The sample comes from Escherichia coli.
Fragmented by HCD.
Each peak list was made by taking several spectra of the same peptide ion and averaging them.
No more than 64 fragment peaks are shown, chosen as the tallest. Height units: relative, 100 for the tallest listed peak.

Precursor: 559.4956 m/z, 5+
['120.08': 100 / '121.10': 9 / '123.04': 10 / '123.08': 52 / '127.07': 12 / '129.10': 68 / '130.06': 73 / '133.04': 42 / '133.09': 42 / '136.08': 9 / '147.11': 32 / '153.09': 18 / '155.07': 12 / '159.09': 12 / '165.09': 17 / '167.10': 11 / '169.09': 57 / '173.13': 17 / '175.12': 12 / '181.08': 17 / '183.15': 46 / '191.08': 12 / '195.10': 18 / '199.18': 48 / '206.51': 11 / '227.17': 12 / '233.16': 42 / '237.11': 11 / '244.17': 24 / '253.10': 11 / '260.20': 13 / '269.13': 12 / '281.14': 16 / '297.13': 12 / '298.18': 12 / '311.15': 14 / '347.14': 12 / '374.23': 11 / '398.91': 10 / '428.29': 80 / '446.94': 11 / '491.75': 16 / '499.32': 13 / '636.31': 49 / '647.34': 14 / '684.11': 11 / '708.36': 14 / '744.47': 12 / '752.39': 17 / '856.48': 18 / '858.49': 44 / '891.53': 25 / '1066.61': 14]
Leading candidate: AADAHGIPFTLSTVSVC(+57.02)PIEEVAPAIK
Est. probability: 0.90
Bond coverage: 7 of 26
Protein match: L-lactate dehydrogenase (lldD, P33232)
Location: 95-121
Peak identities: {"imm(F)": 120.08, "y4": 428.29, "y1-18": 129.10, "b7": 636.31, "imm(C(cam))": 133.04, "y1": 147.11, "y8": 856.48, "int(PFTLST)": 647.34, "y10": 1066.61, "y2": 260.20, "y5": 499.32, "int(SVC(+57.02))": 347.14}